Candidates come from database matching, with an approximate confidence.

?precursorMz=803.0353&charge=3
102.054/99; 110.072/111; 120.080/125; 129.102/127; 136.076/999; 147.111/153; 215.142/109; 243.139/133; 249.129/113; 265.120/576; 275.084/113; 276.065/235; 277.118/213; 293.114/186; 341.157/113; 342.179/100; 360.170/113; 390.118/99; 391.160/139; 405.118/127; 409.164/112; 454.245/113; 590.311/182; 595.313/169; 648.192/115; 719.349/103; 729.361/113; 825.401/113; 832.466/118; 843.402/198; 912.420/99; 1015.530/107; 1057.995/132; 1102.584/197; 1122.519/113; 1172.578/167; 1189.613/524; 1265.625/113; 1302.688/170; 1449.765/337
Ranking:
#1 YEDC(cam)NFEFISNRLEENSLK	very high, 99%
Modifications: carbamidomethylation on C4
Calculated monoisotopic mass: 2406.0798 Da
Explained intensity: 68%
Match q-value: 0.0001
Protein match: CD59 glycoprotein (CD59, O77541)
Species: Oryctolagus cuniculus
Order not shown by the fragments: D3-E7, N11-L13, E15-L18
Fragment ions: immonium E = 102.054, immonium F = 120.080, y1-H2O = 129.102, immonium Y = 136.076, y1 = 147.111, a2 = 265.120, internal DC(cam) = 276.065, internal FE = 277.118, b2 = 293.114, internal NFE = 391.160, y5 = 590.311, y10²⁺ = 595.313, y6 = 719.349, y17²⁺ = 1057.995, y9 = 1102.584, y18²⁺ = 1122.519, y10-NH3 = 1172.578, y10 = 1189.613, y11 = 1302.688, y12 = 1449.765

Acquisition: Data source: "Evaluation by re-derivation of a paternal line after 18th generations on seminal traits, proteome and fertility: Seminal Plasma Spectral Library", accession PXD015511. The sample under study is from Oryctolagus cuniculus. Sample conditions: strain: paternal line R; material: seminal plasma; extract: 1D SDS-PAGE gel slices, in-gel trypsin digest. Peptides were generated by digestion with trypsin. The instrument used was TripleTOF 5600.